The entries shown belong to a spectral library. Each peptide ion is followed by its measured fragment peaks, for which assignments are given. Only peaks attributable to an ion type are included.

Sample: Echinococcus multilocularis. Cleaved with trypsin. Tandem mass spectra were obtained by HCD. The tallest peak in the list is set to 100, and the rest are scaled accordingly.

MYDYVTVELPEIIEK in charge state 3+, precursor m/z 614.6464
129.103;62.0 y1-H2O,130.087;17.3 y1-NH3,136.076;86.4 immonium Y,147.113;47.8 y1,258.144;20.5 y2-H2O,267.116;22.5 a2,
340.187;69.9 int. ELP,364.714;35.0 y6++,389.237;15.6 y3,410.138;31.5 b3,453.271;16.3 int. LPEI,502.322;16.1 y4,
582.312;16.5 int. PEIIE,631.365;14.3 y5,728.418;100.0 y6,755.299;12.4 b6-H2O,841.500;15.0 y7,970.540;12.3 y8
Match probability: 99%

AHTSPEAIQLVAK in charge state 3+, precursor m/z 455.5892
101.071;12.5 immonium Q,102.055;22.0 immonium E,110.072;56.3 immonium H,129.102;100.0 y1-H2O,130.087;27.1 y1-NH3,147.113;43.6 y1,
159.113;8.4 y3++,200.139;11.7 y2-H2O,201.123;13.0 y2-NH3,209.104;33.2 b2,218.150;38.7 y2,310.150;13.2 b3,
313.187;13.5 int. AIQ,317.218;20.4 y3,341.218;9.6 int. QLV,355.234;9.7 int. IQL,379.172;25.7 b4-H2O,397.183;33.9 b4,
430.303;16.5 y4,541.337;22.2 y5-NH3,558.362;23.4 y5,605.268;7.6 b6-H2O,623.279;22.7 b6,671.443;10.0 y6,
676.307;15.2 b7-H2O,694.316;25.9 b7
Match probability: 99%

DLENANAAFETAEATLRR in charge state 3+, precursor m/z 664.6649
158.093;5.2 y1-NH3,175.119;23.0 y1,186.087;10.2 int. NA,187.144;4.8 int. TL-CO,201.123;100.0 a2,215.139;5.0 int. TL,
226.082;5.2 int. EN-H2O,229.118;21.7 b2,243.133;4.4 int. LE,244.093;4.1 int. EN,257.124;4.3 int. ANA,358.163;3.6 b3,
459.264;8.6 y8++,523.785;3.4 y9++,597.317;15.2 y10++,616.385;7.1 y5,632.835;14.2 y11++,668.350;18.0 y12++,
716.862;4.2 y13-NH3++,725.378;23.7 y13++,760.893;22.6 y14++,799.439;3.9 y7-NH3,809.405;9.7 y15-NH3++,817.916;44.2 y15++,
873.434;10.2 y16-H2O++,873.928;15.1 y16-NH3++,882.437;35.3 y16++,900.491;4.5 y8-NH3,917.506;4.6 y8,1029.521;5.3 y9-NH3,
1176.594;4.0 y10-NH3,1247.618;4.3 y11-NH3
Match probability: 99%

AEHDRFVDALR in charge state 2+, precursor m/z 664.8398
102.056;8.9 immonium E,110.072;54.7 immonium H,112.088;8.3 immonium R-NH3,158.093;15.3 y1-NH3,173.092;8.2 a2,175.119;100.0 y1,
359.240;66.6 y3,438.756;23.0 y7++,485.722;7.0 b8++,521.239;6.9 b9++,556.286;10.2 y9-NH3++,564.801;18.6 y9++,
656.333;11.9 precursor-NH3++,720.406;9.7 y6,970.438;46.6 b8,974.510;8.2 y8-NH3,1041.480;9.3 b9,1126.566;6.1 a10,
1154.550;6.6 b10
Match probability: 99%

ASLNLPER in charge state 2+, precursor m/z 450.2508
70.066;7.7 immonium P,84.045;5.6 immonium E-H2O,86.097;100.0 immonium L/I,87.056;2.5 immonium N,102.055;2.6 immonium E,131.081;4.2 a2,
141.067;1.5 b2-H2O,158.093;1.6 y1-NH3,159.076;5.5 b2,173.129;7.3 int. SL-CO,175.119;15.7 y1,183.113;1.8 int. SL-H2O,
200.140;2.1 int. LN-CO,201.124;4.0 int. SL,228.134;4.7 int. LN,254.151;3.3 b3-H2O,304.163;1.5 y2,384.189;2.8 y3-NH3,
386.204;1.3 b4,401.214;13.5 y3,514.301;4.7 y4,611.319;2.4 y5-NH3,628.342;10.8 y5,741.424;3.2 y6
Match probability: 99%

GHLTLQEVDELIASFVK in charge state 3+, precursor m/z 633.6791
147.113;44.4 y1,185.129;9.6 int. IA,195.088;50.8 b2,199.181;15.2 int. LI-CO,207.113;10.7 int. SF-CO,215.103;19.2 int. VD,
215.139;14.8 int. LT,217.083;14.4 int. DE-CO,227.176;11.2 int. LI,235.108;21.1 int. SF,242.151;10.4 int. LQ,243.133;7.5 int. EL,
245.077;58.3 int. DE,246.181;42.0 y2,254.150;8.5 int. IAS-H2O,258.109;11.4 int. QE,272.162;9.7 int. IAS,288.134;35.3 int. ASF-H2O,
306.145;17.3 int. ASF,308.171;40.7 b3,325.685;10.8 b6++,326.136;14.5 int. EVD-H2O,344.146;11.7 int. EVD,358.161;33.9 int. DEL,
390.207;8.6 b7++,391.208;30.7 b4-H2O,393.250;28.3 y3,405.212;15.2 int. ASFV,409.219;35.2 b4,471.247;10.3 int. DELI,
480.282;57.9 y4,494.309;11.9 a5,504.293;46.1 b5-H2O,522.304;38.4 b5,551.319;100.0 y5,650.365;43.0 b6,
664.403;94.1 y6,751.406;7.9 a7,761.395;12.6 b7-H2O,762.383;14.4 b7-NH3,777.486;28.6 y7,779.403;78.3 b7,
878.476;17.7 b8,906.532;17.9 y8,993.502;19.0 b9,1021.555;50.7 y9,1122.550;25.2 b10,1235.620;8.4 b11
Match probability: 99%